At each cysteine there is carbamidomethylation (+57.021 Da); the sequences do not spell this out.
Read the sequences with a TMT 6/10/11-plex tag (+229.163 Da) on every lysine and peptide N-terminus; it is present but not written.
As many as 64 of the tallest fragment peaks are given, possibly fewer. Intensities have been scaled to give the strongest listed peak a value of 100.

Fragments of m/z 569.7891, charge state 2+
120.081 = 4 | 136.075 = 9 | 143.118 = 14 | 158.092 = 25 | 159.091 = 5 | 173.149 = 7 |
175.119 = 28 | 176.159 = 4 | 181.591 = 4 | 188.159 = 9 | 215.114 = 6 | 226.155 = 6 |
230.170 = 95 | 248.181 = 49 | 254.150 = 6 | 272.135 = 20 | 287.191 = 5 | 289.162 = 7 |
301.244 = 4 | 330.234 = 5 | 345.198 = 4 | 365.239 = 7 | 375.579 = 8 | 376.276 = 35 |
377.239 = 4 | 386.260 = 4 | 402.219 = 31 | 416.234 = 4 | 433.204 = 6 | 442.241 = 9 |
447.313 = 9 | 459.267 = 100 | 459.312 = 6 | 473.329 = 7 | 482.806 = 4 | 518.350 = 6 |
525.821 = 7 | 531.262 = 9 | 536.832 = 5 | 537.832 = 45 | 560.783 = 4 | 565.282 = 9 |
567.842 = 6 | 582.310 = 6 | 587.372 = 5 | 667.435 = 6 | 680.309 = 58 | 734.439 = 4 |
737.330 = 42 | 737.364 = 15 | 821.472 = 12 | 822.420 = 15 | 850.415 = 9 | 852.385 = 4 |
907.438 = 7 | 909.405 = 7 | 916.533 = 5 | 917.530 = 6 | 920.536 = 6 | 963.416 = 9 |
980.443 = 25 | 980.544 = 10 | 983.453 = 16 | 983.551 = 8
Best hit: GDYDGIGGR, 99%
Modified residues: only the fixed ones; Precursor mass error: +1.7 ppm; Share of listed intensity explained: 54%; Bond coverage: 8 of 8; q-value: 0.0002; Residues whose order the peaks leave open: none
Ions assigned: 175.119 [y1], 289.162 [y3], 459.267 [y5], 737.364 [y7], 852.385 [y8], 287.191 [b1], 402.219 [b2], 565.282 [b3], 680.309 [b4], 737.330 [b5], 850.415 [b6], 907.438 [b7], 158.092 [y1-NH3], 215.114 [y2-NH3], 272.135 [y3-NH3], 442.241 [y5-NH3], 822.420 [a6], 560.783 [precursor-H2O++], 136.075 [Imm-Y], 230.170 [cleaved tag]

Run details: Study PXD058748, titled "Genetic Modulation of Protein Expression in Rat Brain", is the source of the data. The specimen is from Rattus norvegicus. Sample conditions: material: whole brain. Digestion enzyme: trypsin. Acquired on Orbitrap Fusion with HCD.